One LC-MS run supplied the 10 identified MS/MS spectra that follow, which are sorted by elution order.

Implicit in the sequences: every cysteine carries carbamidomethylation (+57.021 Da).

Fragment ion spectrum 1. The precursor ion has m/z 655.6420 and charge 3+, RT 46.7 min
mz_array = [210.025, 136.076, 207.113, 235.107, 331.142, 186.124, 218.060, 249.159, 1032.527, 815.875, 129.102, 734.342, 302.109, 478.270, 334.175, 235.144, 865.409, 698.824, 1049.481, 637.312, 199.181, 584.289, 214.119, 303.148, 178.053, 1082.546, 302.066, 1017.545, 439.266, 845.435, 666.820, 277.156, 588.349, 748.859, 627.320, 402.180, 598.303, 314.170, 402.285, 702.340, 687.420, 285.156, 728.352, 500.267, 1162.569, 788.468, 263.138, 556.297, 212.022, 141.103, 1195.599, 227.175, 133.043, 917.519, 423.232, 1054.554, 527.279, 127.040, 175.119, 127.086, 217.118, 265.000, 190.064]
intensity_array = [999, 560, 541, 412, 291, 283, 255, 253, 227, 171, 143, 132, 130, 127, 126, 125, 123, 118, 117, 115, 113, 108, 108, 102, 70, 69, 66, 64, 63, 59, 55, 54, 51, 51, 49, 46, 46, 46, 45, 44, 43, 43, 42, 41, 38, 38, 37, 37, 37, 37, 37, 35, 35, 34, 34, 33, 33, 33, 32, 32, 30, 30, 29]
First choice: AYVYASM[+15.9949]LSDQDTNNKK as its M+1 isotope
How sure: fairly high
Fragment assignments: y_1-H2O+ at 129.102, imm. Y at 136.076, a_2+ at 207.113, b_2+ at 235.107, b_3+ at 334.175, y_12-CH4SO++ at 666.820, y_12++ at 698.824, y_6-NH3+ at 702.340, y_13++ at 734.342, y_14++ at 815.875, y_15++ at 865.409, y_9+ at 1049.481, y_10+ at 1162.569

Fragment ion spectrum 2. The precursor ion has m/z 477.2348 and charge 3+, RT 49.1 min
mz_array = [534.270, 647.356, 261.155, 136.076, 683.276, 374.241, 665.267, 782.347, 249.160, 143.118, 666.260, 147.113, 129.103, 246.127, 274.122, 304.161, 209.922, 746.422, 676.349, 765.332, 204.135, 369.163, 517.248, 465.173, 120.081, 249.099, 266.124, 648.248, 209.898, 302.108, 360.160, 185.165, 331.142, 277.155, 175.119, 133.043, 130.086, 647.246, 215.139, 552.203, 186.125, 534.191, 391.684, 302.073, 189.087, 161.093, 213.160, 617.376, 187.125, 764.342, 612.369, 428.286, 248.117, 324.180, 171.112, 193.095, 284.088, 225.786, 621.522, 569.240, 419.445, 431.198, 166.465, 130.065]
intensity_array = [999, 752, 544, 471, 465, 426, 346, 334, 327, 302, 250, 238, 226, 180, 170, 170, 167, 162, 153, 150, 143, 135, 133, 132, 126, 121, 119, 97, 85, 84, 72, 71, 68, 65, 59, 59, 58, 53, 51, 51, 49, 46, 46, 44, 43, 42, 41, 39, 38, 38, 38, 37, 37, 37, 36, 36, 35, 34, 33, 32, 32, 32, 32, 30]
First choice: QHTDSNVLCLGGK as its M+1 isotope
How sure: high
Fragment assignments: y_1-H2O+ at 129.103, y_1-NH3+ at 130.086, imm. C(cam) at 133.043, int(LG-CO) at 143.118, y_1+ at 147.113, int(LG) at 171.112, int(VL-CO) at 185.165, y_2-H2O+ at 186.125, y_2+ at 204.135, int(VL) at 213.160, int(LC-CO) at 246.127, b_2-H2O+ at 248.117, b_2-NH3+ at 249.099, y_3+ at 261.155, b_2+ at 266.124, int(LC) at 274.122, y_6++ at 324.180, int(CLG) at 331.142, y_4+ at 374.241, b_4-NH3+ at 465.173, y_5-NH3+ at 517.248, y_5+ at 534.270, b_5-NH3+ at 552.203, b_5+ at 569.240, y_6+ at 647.356, b_6-H2O+ at 665.267, b_6-NH3+ at 666.260, b_6+ at 683.276, y_7+ at 746.422, b_7-H2O+ at 764.342, b_7+ at 782.347

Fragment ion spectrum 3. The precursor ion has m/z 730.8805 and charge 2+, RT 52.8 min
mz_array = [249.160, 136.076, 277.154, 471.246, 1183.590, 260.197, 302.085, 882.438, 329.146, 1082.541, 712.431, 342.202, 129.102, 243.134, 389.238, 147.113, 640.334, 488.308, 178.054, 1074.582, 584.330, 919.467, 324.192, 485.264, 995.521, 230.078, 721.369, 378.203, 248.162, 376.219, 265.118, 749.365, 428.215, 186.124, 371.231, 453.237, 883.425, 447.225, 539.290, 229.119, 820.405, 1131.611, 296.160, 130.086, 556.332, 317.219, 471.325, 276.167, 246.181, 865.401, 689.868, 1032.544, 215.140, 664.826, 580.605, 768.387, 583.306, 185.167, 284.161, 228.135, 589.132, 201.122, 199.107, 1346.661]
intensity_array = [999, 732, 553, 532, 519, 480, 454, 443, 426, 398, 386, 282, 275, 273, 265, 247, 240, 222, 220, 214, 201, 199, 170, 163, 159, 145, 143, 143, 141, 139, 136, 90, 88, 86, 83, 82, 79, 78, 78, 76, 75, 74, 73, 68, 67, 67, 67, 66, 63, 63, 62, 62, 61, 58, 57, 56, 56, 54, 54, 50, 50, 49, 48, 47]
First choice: IYTSLNQTYQTK as its M+1 isotope
How sure: high
Fragment assignments: y_1-H2O+ at 129.102, y_1-NH3+ at 130.086, imm. Y at 136.076, y_1+ at 147.113, int(SL) at 201.122, int(LN) at 228.135, y_2+ at 248.162, a_2+ at 249.160, int(YT) at 265.118, b_2+ at 277.154, y_3+ at 376.219, b_3+ at 378.203, b_4-H2O+ at 447.225, y_4+ at 539.290, y_10-H2O++ at 583.306, y_5+ at 640.334, y_11-H2O++ at 664.826, precursor-H2O++ at 721.369, y_6+ at 768.387, b_7+ at 820.405, y_7-NH3+ at 865.401, y_7+ at 882.438, y_8+ at 995.521, y_9+ at 1082.541, y_10+ at 1183.590, y_11+ at 1346.661

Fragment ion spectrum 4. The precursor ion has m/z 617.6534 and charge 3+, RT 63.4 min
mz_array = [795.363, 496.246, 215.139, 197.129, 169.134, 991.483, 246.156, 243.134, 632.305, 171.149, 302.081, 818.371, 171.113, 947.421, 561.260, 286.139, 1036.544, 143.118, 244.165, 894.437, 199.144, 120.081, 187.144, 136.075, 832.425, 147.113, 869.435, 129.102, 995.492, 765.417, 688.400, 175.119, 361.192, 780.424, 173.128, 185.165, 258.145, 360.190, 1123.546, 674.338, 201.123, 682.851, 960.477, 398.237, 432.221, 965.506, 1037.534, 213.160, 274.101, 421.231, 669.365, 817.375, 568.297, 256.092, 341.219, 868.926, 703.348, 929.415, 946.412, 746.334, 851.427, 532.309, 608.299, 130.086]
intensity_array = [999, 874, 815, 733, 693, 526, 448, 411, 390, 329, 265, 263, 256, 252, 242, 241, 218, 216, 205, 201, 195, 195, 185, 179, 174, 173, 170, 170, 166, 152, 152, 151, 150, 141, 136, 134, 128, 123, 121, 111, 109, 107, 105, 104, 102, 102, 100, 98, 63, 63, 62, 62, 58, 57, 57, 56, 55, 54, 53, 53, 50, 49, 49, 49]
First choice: LGDTVQIQYYHNGTLK as its M+1 isotope
How sure: high
Fragment assignments: y_1-H2O+ at 129.102, y_1-NH3+ at 130.086, imm. Y at 136.075, a_2+ at 143.118, y_1+ at 147.113, b_2+ at 171.113, y_4-NH3++ at 201.123, a_3+ at 258.145, b_3+ at 286.139, y_5+ at 532.309, y_6+ at 669.365, y_11-NH3++ at 674.338, y_11++ at 682.851, y_7+ at 832.425, y_15++ at 868.926, y_15++ M+1 at 869.435, y_8+ at 995.492, y_9+ at 1123.546

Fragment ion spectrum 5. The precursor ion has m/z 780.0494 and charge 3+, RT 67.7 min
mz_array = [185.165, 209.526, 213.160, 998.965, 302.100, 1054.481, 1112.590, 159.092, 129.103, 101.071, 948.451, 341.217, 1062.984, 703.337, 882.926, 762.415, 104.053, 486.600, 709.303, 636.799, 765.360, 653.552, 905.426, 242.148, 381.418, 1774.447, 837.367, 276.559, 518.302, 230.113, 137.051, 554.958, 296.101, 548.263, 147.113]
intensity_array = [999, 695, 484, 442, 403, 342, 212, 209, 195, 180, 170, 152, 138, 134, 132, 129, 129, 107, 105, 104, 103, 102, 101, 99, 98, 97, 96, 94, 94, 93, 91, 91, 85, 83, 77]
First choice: VLQTMEQVHHNEEALTAQMK as its M+1 isotope
How sure: fairly high
Fragment assignments: imm. Q at 101.071, imm. M at 104.053, y_1-H2O+ at 129.103, y_1+ at 147.113, a_2+ at 185.165, b_2+ at 213.160, int(QT) at 230.113, int(LQ) at 242.148, b_3+ at 341.217, y_7+ at 762.415, y_15++ at 882.926, y_16++ at 948.451, y_17++ at 998.965, y_18-NH3++ at 1054.481, y_18++ at 1062.984

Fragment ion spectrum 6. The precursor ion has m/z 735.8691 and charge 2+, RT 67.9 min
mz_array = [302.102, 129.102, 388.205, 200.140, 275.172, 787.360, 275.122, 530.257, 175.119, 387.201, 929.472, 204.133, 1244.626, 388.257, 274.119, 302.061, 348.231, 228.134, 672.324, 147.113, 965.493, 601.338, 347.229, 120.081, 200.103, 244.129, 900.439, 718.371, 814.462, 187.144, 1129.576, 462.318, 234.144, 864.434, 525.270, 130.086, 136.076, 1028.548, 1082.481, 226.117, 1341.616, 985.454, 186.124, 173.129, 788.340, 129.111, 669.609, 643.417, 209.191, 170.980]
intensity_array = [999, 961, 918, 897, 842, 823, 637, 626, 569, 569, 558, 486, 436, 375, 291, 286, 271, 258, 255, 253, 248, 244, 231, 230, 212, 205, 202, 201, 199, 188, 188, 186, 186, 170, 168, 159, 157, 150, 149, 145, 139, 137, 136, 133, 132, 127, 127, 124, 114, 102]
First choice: KDNFYDGELLAGK as its M+1 isotope
How sure: high
Fragment assignments: imm. F at 120.081, y_1-H2O+ at 129.102, y_1-NH3+ at 130.086, imm. Y at 136.076, y_1+ at 147.113, y_2-H2O+ at 186.124, y_2+ at 204.133, b_2-H2O+ at 226.117, b_2+ at 244.129, y_3+ at 275.172, y_4+ at 388.257, y_9+ at 965.493, b_9+ at 1082.481

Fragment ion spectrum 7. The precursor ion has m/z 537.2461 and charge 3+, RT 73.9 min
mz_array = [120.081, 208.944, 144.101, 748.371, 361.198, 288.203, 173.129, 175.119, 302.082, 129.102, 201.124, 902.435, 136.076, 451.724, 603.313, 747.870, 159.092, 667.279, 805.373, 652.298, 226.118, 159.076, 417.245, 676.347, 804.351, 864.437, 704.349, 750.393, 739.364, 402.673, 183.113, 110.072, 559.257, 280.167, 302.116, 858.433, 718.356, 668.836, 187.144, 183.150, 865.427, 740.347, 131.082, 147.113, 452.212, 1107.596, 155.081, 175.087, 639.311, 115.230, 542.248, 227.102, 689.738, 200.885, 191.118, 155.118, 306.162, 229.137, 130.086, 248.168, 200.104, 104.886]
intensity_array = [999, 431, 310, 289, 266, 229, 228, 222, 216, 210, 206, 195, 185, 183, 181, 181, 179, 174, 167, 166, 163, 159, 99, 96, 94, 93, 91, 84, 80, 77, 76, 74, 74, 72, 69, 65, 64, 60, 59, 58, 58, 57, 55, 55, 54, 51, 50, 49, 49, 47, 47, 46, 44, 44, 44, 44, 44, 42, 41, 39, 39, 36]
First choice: TGFWDVVHGSNSM[+15.9949]R as its M+1 isotope
How sure: high
Fragment assignments: imm. H at 110.072, imm. F at 120.081, a_2+ at 131.082, b_2+ at 159.076, imm. W at 159.092, y_1+ at 175.119, y_7++ at 402.673, y_8++ at 452.212, y_10++ at 559.257, y_11++ at 652.298, y_6+ at 667.279, y_7-CH4SO+ at 740.347, y_7+ at 804.351, b_7+ at 805.373

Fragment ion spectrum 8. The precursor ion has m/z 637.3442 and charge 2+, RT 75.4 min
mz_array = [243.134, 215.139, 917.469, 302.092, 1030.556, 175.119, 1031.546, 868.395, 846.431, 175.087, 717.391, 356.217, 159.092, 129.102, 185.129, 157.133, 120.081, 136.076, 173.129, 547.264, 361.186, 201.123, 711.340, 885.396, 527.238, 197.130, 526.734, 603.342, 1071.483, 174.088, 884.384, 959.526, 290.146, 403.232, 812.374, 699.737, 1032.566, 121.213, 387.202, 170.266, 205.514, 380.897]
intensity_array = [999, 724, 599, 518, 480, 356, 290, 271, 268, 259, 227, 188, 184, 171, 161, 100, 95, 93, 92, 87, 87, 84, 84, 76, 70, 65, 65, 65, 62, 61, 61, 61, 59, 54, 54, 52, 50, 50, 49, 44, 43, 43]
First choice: IEIAENSLLDR as its M+1 isotope
How sure: high
Fragment assignments: int(IA-CO) at 157.133, int(SL-CO) at 173.129, y_1+ at 175.119, int(IA) at 185.129, int(SL) at 201.123, a_2+ at 215.139, b_2+ at 243.134, y_2+ at 290.146, b_3+ at 356.217, y_3+ at 403.232, y_5+ at 603.342, y_6+ at 717.391, y_7+ at 846.431, y_8+ at 917.469, y_9+ at 1030.556

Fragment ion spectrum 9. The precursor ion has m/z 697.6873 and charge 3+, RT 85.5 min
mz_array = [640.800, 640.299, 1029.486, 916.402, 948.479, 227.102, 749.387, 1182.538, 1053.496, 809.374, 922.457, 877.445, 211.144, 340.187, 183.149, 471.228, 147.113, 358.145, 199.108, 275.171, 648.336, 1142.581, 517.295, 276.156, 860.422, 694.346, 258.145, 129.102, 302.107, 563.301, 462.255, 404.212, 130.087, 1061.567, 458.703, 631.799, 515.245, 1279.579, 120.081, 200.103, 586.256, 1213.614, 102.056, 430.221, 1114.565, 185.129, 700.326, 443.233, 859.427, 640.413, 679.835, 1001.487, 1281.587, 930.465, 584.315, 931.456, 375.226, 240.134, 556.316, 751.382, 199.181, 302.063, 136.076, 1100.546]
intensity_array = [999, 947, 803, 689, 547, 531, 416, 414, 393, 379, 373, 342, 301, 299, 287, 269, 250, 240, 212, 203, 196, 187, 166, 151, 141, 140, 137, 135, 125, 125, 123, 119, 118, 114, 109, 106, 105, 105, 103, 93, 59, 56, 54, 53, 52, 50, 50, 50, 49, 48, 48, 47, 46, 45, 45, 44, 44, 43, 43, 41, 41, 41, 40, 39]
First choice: AVREEDSELIAQTMLEGAK as its M+1 isotope
How sure: high
Fragment assignments: imm. E at 102.056, y_1-H2O+ at 129.102, y_1-NH3+ at 130.087, y_1+ at 147.113, int(IA) at 185.129, int(AQ) at 200.103, y_3-NH3+ at 258.145, y_3+ at 275.171, y_4+ at 404.212, y_8-H2O++ at 430.221, b_8++ at 458.703, b_9++ at 515.245, y_5+ at 517.295, y_6+ at 648.336, b_6+ at 700.326, y_7+ at 749.387, y_8-H2O+ at 859.427, y_8-NH3+ at 860.422, y_8+ at 877.445, b_8+ at 916.402, y_9-H2O+ at 930.465, y_9-NH3+ at 931.456, y_9+ at 948.479, y_18-NH3++ at 1001.487, b_9+ at 1029.486, y_10+ at 1061.567, b_10+ at 1142.581, b_11+ at 1213.614

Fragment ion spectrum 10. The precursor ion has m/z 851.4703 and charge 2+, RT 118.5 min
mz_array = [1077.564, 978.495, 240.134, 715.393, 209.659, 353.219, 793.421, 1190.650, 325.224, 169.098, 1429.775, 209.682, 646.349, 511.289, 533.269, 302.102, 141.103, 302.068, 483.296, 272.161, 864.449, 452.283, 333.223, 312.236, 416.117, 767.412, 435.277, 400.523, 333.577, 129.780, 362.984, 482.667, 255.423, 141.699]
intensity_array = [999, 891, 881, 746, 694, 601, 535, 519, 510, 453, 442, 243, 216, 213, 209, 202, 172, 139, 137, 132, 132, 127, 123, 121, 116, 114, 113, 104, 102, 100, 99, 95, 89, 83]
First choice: TGIPAAIVNAFLTEQR as its M+1 isotope
How sure: high
Fragment assignments: int(PA-CO) at 141.103, int(PA) at 169.098, int(PAA) at 240.134, b_3+ at 272.161, int(IPAA) at 353.219, int(PAAIV) at 452.283, b_6+ at 511.289, y_4+ at 533.269, y_5+ at 646.349, y_13++ at 715.393, y_6+ at 793.421, y_7+ at 864.449, y_8+ at 978.495, y_9+ at 1077.564, y_10+ at 1190.650, y_13+ at 1429.775

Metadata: Recorded for this sample: organism: Liquorilactobacillus hordei; strain: TMW 1.1822; material: whole culture cells; treatment: none (single culture); time: 10 hour; medium: water kefir medium. Peptides were produced with trypsin as the protease. Instrument: Q Exactive HF; fragmentation: HCD.